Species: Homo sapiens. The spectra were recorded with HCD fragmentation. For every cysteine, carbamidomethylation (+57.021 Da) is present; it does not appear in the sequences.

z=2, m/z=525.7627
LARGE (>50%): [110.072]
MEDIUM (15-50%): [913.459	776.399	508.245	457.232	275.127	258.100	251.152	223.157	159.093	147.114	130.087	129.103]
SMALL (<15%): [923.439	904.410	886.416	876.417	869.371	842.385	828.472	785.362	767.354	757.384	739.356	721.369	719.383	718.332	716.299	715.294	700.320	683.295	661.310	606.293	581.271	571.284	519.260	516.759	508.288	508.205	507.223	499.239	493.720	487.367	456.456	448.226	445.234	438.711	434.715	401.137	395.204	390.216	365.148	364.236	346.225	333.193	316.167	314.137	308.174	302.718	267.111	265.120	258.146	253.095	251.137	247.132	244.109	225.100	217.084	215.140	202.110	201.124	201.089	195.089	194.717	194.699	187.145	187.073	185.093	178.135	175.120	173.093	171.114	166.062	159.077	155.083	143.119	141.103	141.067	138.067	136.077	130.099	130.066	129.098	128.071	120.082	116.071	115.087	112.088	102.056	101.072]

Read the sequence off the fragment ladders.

The uncharged mass of the precursor at m/z 525.7627 (2+) is 1049.511 Da.

With water plus a proton (19.018) as the starting point, the y ladder from the C-terminus reads:
y1 147.114: +128.096 = K
y2 333.193: +186.079 = W
y3 390.216: +57.023 = G
y4 519.260: +129.044 = E
y5 606.293: +87.033 = S
y6 719.383: +113.090 = L/I
y7 776.399: +57.016 = G
y8 913.459: +137.060 = H
Taking the last y ion from MH+ leaves 137.06 = H

b ladder from the N-terminus, baseline proton = 1.007:
b2 275.127: +274.120 = tentatively H + H
b4 445.234: +170.107 = a gap that could be A + V, or G + L/I
b6 661.310: +216.076 = a gap that could be D + T, or E + S
b7 718.332: +57.022 = G
b8 904.410: +186.078 = W
Delta (MH+ - H2O - last b): 128.10 = K

The assignment is HHGLSEGWK, and calculation gives its mass as 1049.504 Da. The ladders do not distinguish L from I.

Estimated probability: 99%
Fragment ions: immonium E = 102.06, immonium H = 110.07, y1-H2O = 129.10, y1-NH3 = 130.09, internal GL-CO = 143.12, y1 = 147.11, internal EG-CO = 159.08, immonium W = 159.09, internal GL = 171.11, internal EG = 187.07, internal HG = 195.09, internal LS = 201.12, internal SE = 217.08, internal GW = 244.11, a2 = 247.13, internal GLS = 258.15, b2 = 275.13, internal HGL = 308.17, b3-H2O = 314.14, y2-NH3 = 316.17, y2 = 333.19, y3 = 390.22, internal HGLS = 395.20, b4 = 445.23, y8-H2O^2 = 448.23, y8^2 = 457.23, parent-H2O^2 = 516.76, y4 = 519.26, y5 = 606.29, b6 = 661.31, b7-H2O = 700.32, b7 = 718.33, y6 = 719.38, y7 = 776.40, a8 = 876.42, b8 = 904.41, y8 = 913.46